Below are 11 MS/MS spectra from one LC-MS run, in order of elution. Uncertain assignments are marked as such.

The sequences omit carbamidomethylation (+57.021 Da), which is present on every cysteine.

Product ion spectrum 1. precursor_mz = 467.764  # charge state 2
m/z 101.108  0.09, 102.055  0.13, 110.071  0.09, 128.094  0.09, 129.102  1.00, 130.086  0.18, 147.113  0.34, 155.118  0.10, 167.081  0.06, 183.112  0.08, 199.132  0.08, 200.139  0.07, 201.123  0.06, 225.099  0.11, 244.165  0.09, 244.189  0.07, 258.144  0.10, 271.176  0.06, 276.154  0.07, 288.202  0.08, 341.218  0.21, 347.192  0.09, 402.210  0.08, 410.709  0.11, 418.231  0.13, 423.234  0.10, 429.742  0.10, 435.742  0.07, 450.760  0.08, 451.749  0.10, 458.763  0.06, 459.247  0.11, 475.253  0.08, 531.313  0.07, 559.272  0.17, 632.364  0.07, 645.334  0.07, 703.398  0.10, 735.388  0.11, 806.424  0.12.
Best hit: KSSTIVDGK - 0.95
Mods: none | Intensity explained: 44% | Precursor neutral mass: 933.513 Da
Fragment matches: 147.113 -> y1; 418.231 -> y4; 531.313 -> y5; 632.364 -> y6; 806.424 -> y8; 129.102 -> y1-18; 130.086 -> y1-17; 101.108 -> a1; 458.763 -> prec-18^2+; 459.247 -> prec-17^2+

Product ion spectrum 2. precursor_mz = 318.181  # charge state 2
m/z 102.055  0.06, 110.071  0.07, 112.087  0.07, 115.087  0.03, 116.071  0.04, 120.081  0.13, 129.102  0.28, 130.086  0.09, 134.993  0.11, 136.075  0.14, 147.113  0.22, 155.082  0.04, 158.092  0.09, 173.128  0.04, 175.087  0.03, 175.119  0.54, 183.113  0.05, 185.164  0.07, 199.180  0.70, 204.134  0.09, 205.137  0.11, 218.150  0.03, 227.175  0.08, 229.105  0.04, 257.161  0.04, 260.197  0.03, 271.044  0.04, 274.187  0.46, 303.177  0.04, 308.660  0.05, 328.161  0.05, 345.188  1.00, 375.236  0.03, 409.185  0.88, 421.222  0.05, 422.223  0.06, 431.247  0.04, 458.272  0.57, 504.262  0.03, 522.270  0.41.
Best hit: no reliable match
Precursor neutral mass: 634.347 Da

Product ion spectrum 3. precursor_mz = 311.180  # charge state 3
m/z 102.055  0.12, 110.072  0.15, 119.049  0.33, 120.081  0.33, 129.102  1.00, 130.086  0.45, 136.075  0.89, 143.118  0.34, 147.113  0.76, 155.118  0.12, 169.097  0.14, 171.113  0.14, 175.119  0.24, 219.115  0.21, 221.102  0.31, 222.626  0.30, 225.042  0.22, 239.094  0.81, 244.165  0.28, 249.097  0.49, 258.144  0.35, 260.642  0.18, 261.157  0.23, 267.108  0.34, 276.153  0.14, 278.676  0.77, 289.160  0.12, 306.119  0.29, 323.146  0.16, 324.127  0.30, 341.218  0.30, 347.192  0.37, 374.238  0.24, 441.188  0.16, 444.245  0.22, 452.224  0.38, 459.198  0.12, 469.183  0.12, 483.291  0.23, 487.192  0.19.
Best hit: unassigned
Precursor neutral mass: 930.518 Da

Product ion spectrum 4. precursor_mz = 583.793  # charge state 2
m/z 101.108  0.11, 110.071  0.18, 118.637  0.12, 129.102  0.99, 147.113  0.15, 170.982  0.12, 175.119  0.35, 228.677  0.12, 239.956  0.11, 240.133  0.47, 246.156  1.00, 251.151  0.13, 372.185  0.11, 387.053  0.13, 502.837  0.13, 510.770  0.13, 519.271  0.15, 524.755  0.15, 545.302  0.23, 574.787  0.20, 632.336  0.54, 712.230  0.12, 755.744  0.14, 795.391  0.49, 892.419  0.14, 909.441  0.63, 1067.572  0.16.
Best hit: EKNYSALDAR - 0.99
Mods: none | Intensity explained: 60% | Precursor neutral mass: 1165.571 Da
Fragment matches: 175.119 -> y1; 246.156 -> y2; 545.302 -> y5; 632.336 -> y6; 795.391 -> y7; 909.441 -> y8; 519.271 -> y9^2+; 372.185 -> b3; 892.419 -> y8-17; 240.133 -> b2-18; 574.787 -> prec-18^2+; 101.108 -> immonium K

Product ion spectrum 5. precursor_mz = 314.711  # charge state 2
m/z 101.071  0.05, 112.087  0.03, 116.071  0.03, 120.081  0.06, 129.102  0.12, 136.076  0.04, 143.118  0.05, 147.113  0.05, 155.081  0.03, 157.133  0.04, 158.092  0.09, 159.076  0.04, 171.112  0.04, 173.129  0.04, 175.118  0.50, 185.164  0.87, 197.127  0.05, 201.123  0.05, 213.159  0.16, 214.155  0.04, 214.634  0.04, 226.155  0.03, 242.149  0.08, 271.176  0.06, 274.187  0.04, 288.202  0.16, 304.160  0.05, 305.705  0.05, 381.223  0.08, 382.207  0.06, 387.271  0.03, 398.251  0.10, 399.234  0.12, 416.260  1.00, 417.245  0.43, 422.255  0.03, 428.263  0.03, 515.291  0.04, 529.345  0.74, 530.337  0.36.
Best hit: not identified
Precursor neutral mass: 627.407 Da

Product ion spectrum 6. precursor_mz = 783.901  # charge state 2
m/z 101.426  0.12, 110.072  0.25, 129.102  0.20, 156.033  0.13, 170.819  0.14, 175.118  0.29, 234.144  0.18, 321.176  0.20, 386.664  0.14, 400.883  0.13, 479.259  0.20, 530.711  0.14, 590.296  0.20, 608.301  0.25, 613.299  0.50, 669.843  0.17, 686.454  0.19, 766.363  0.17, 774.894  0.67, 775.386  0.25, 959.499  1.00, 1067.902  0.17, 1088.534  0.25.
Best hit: EVLHEPMKEIGER - 0.90
Mods: none | Intensity explained: 68% | Precursor neutral mass: 1565.787 Da
Fragment matches: 175.118 -> y1; 959.499 -> y8; 1088.534 -> y9; 613.299 -> y10^2+; 669.843 -> y11^2+; 479.259 -> b4; 608.301 -> b5; 590.296 -> b5-18; 774.894 -> prec-18^2+; 775.386 -> prec-17^2+; 110.072 -> immonium H

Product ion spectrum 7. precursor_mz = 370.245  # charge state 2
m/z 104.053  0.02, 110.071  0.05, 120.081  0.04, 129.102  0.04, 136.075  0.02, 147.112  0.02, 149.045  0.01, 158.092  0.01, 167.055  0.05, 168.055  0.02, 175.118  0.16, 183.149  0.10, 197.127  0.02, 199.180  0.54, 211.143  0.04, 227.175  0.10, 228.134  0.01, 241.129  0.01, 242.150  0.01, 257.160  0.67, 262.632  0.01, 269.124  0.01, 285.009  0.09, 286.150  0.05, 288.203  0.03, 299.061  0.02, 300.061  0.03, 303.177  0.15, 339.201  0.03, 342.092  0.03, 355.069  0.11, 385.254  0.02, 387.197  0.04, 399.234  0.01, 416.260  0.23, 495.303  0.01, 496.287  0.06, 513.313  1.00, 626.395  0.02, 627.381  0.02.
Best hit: LLPVAAR - 0.20; alternatively LLVPAAR - 0.05
The peaks leave doubt about the order of one residue pair.
Precursor neutral mass: 738.475 Da
Fragment matches for the first candidate: 175.118 -> y1; 416.260 -> y4; 513.313 -> y5; 257.160 -> y5^2+; 626.395 -> y6; 227.175 -> b2; 158.092 -> y1-17; 399.234 -> y4-17; 496.287 -> y5-17; 199.180 -> a2; 183.149 -> int. LP-28; 197.127 -> int. PV; 211.143 -> int. LP; 242.150 -> int. VAA; 339.201 -> int. PVAA

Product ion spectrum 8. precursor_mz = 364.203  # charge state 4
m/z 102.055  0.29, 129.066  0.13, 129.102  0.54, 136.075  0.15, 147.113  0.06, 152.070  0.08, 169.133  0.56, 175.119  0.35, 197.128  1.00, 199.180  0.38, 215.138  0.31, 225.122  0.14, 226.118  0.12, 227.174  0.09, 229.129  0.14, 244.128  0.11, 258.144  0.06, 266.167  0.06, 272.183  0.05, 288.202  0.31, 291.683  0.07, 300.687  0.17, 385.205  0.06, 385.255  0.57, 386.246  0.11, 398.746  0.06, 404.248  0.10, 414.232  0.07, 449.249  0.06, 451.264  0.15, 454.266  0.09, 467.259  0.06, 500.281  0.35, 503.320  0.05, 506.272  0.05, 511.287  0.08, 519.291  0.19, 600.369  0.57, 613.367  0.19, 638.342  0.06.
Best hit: no reliable match
Precursor neutral mass: 1452.783 Da

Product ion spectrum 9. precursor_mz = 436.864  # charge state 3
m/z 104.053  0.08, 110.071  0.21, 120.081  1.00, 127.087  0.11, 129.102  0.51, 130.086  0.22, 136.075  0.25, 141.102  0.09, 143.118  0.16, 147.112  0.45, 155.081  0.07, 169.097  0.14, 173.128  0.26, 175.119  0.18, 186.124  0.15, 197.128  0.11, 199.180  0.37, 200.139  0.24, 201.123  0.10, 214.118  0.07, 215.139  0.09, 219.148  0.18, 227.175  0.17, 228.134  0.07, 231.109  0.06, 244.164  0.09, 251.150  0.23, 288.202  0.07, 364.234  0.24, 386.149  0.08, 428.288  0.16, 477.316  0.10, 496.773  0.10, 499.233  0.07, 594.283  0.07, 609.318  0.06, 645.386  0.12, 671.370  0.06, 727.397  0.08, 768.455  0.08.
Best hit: none found
Precursor neutral mass: 1307.570 Da

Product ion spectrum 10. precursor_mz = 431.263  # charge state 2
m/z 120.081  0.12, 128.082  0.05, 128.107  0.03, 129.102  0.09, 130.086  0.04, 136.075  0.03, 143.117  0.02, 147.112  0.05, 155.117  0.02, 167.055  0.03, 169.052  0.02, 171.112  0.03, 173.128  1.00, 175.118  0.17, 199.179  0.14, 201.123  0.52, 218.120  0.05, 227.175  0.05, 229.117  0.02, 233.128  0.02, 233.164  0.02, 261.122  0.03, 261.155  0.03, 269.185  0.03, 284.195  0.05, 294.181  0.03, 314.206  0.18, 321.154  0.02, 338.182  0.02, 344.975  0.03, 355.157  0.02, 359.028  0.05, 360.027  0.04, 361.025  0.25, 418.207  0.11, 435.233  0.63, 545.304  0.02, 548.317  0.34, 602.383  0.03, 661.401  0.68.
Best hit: SLLIPYR - 0.85
Mods: none | Intensity explained: 77% | Organism: Marchantia polymorpha | Precursor neutral mass: 860.511 Da
Fragment matches: 175.118 -> y1; 338.182 -> y2; 435.233 -> y3; 548.317 -> y4; 661.401 -> y5; 201.123 -> b2; 314.206 -> b3; 321.154 -> y2-17; 418.207 -> y3-17; 173.128 -> a2; 199.179 -> int. LL-28; 227.175 -> int. LL; 233.128 -> int. PY-28; 261.122 -> int. PY; 136.075 -> immonium Y

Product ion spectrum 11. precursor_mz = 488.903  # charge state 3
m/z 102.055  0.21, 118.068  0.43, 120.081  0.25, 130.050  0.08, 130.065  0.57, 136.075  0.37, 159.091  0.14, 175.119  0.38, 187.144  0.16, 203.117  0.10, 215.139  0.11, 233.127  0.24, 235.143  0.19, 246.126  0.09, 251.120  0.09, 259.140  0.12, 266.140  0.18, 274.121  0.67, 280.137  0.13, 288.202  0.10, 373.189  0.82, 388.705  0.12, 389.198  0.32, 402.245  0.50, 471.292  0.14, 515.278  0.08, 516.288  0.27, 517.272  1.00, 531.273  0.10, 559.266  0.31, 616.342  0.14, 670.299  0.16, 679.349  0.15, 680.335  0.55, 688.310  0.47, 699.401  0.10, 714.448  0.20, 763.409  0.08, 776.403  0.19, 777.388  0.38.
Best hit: unknown
Precursor neutral mass: 1463.687 Da

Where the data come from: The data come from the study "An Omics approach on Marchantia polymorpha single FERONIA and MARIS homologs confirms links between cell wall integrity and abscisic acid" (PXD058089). Sample organism: Marchantia polymorpha. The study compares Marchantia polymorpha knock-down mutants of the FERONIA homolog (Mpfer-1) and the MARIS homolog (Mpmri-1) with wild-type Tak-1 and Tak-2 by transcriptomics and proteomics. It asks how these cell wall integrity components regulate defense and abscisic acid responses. Sample details: run type: fraction series; material: thallus with rhizoids; pooled conditions: Tak-1, Tak-2, Mpfer-1, Mpmri-1; extract: strong cation exchange fractionation; fraction: SCX fraction 8. The protease here was trypsin. Measured on Q Exactive Plus (HCD).